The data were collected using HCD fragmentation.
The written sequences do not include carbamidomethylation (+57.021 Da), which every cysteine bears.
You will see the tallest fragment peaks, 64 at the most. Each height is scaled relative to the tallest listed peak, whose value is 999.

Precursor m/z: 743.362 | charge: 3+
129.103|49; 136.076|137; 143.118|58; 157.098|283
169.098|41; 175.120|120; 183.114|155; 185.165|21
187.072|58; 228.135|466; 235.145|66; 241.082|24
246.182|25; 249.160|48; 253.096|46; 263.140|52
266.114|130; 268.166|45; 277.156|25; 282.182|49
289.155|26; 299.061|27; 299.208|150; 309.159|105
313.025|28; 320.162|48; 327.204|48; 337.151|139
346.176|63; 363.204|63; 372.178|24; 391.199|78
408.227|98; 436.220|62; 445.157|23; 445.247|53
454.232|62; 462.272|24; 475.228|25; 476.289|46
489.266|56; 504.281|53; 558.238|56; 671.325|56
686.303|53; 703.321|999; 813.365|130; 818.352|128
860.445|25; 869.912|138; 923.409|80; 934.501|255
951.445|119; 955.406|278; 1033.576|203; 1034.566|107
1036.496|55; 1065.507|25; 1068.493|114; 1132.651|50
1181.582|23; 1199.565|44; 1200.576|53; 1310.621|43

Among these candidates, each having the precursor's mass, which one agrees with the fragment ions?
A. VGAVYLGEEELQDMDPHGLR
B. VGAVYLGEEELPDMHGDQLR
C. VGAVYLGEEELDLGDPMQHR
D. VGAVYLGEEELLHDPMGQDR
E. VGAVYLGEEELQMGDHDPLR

(D)
Matched b and y ions stand at 11 for A, 11 for B, 11 for C, 15 for D and 11 for E.

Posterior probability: 99%
Marked peaks: y6 at 703.321; b3 at 228.135; b2 at 157.098; y8 at 955.406; a4 at 299.208; y15++ at 869.912; imm. Y at 136.076; y14++ at 813.365; y7 at 818.352; y1 at 175.120; y16++ at 951.445; y9 at 1068.493; int. GAVY at 391.199; int. VY-CO at 235.145; int. GE at 187.072; y18++ at 1036.496; int. VY at 263.140; a2 at 129.103; b4 at 327.204; int. YL-CO at 249.160; int. HD at 253.096; y11 at 1310.621; int. YL at 277.156; y4 at 475.228; int. EEL at 372.178; y10 at 1181.582; int. GEEE at 445.157